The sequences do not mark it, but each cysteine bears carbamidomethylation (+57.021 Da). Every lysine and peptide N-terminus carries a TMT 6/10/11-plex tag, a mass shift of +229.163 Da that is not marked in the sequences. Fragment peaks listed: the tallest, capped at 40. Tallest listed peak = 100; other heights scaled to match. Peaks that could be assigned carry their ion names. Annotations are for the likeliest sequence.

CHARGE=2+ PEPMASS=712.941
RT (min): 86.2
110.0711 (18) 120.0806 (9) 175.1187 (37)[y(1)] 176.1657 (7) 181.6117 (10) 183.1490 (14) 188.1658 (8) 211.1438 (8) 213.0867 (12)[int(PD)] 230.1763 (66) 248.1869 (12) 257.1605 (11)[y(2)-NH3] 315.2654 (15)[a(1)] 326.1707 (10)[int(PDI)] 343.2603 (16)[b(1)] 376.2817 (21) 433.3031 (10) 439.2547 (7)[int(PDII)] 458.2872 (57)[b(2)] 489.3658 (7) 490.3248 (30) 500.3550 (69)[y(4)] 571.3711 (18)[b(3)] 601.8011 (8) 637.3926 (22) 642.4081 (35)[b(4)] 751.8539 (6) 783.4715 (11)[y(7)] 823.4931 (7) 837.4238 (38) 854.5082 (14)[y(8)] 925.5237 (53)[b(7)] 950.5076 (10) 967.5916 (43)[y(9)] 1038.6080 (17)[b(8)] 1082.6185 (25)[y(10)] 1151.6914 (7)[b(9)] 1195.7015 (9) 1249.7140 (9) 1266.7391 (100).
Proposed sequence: LDLAAPDIIVR
Confidence in the match: near certain, 99%
Modifications: only the fixed ones | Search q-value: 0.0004 | From protein: DNA-directed RNA polymerase subunit beta' (rpoC, P0A8T8) | Observed mass: 1423.867 Da | Termini: one end was not made by the enzyme | Order not fixed by the main ion series: A5-D7

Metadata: Species: Escherichia coli. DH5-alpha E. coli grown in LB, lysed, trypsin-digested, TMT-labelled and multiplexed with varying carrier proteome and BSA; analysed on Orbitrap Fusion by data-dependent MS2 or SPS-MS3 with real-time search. Recorded for this sample: strain: DH5-alpha; material: cell lysate digest; medium: LB broth. Proteins were subjected to digestion with trypsin. Fragment spectra were generated by HCD and measured on Orbitrap Fusion.